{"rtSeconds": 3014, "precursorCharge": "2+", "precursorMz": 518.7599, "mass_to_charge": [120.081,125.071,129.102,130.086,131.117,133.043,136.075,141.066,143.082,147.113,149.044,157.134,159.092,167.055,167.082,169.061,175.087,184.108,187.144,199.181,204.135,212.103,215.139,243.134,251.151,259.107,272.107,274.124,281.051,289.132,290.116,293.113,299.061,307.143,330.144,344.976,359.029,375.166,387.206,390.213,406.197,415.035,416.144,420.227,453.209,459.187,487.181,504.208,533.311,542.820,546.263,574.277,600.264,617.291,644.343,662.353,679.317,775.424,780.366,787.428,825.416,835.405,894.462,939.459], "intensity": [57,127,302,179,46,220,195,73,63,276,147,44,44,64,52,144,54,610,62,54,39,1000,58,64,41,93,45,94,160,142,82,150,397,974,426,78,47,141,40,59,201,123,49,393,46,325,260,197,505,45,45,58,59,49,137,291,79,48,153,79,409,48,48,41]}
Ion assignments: y1 +K (147.113), y2 +C(cam) (307.143), y3 +L (420.227), y4 +L (533.311), y5 +E (662.353), y6 +Y (825.416), y7 +N (939.459), b2 +(+26)-AN (212.103), b3 +Y (375.166), b4 +E (504.208), b5 +L (617.291), y1-H2O (129.102), y1-NH3 (130.086), y2-H2O (289.132), y2-NH3 (290.116), y5-H2O (644.343), b4-NH3 (487.181), b5-NH3 (600.264), a2 (184.108), int(EL-CO) (215.139), int(EL) (243.134), int(LC(cam)) (274.124), int(YE) (293.113), int(LLC(cam)) (387.206), int(YEL) (406.197), imm(C(cam)) (133.043), imm(Y) (136.075)
Candidate peptides:
#1 (+26)-ANYELLC(cam)K	0.90
Modifications: an acetaldehyde adduct on the N-terminus and carbamidomethylation on C7
Monoisotopic mass: 1035.5059 Da
Intensity explained: 66%
Bonds covered: 7 of 7
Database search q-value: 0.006
Observed mass: 1035.505 Da

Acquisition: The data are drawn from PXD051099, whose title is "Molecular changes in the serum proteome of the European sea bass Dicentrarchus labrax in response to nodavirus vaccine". Biological source: Dicentrarchus labrax. The sample: material: blood serum. Proteins were cut into peptides with trypsin. The data come from Orbitrap Exploris 480.